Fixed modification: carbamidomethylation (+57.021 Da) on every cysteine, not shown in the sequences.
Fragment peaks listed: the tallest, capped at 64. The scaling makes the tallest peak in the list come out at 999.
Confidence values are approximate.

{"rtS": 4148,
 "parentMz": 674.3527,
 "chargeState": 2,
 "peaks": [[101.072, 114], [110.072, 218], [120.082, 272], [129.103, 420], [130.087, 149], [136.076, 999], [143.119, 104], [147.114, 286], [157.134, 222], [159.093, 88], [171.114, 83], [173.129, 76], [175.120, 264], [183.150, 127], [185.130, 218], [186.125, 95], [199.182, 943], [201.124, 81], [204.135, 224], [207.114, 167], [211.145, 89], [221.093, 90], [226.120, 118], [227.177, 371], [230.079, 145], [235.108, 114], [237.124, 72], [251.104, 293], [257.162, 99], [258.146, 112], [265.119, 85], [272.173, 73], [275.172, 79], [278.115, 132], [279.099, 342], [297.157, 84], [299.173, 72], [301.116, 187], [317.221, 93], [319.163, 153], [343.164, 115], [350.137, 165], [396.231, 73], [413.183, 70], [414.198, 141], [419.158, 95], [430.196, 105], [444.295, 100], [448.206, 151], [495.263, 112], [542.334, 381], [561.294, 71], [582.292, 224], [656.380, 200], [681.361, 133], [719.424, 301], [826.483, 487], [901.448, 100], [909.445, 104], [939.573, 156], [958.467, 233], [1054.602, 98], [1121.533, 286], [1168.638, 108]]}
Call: LIYGGYVSGYQK, 99%
PTMs: none
Formula: C64H94N14O18
Mass error: +2.8 ppm
Explained intensity: 41%
From protein: Altered inheritance of mitochondria protein 24, mitochondrial (AIM24, Q59L25)
Measured neutral mass: 1346.691 Da
Fragment annotation:
immonium Y 136.076
a2 199.182
y1-H2O 129.103
b2 227.177
y1 147.114
y10 1121.533
y9 958.467
y5 582.292
y1-NH3 130.087
y7-NH3^2+ 414.198
y6 681.361
int(YGG) 278.115
immonium Q 101.072
y4 495.263
y2-NH3 258.146
y8 901.448
y2-H2O 257.162
y2 275.172

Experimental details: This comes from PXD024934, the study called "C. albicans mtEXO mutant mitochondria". Sample species: Candida albicans. Sample details: material: isolated mitochondria; extract: FASP trypsin digest. The proteins had been digested by trypsin. Acquired on LTQ Orbitrap Elite with HCD.